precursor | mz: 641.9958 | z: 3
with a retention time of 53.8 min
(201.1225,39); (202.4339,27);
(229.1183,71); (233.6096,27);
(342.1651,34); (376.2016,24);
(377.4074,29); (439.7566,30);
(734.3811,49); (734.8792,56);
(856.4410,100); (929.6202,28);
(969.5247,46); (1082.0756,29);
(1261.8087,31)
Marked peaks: 856.4410 [y8] | 969.5247 [y9] | 734.3811 [y14^2] | 229.1183 [b2] | 201.1225 [a2] | 734.8792 [y14^2 isotope]
Match: VEIDPMGNVLGYIGHGPR
Confidence: 60%
Not ruled out: anything else 40%

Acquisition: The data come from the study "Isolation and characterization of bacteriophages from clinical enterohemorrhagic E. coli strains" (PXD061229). Sample conditions: organism: Escherichia phage; strain: phi315; material: CsCl-purified phage particles; shiga toxin gene: absent. Proteins were subjected to digestion with trypsin. The fragmentation method was HCD, and the measurements were made on Orbitrap Fusion Lumos.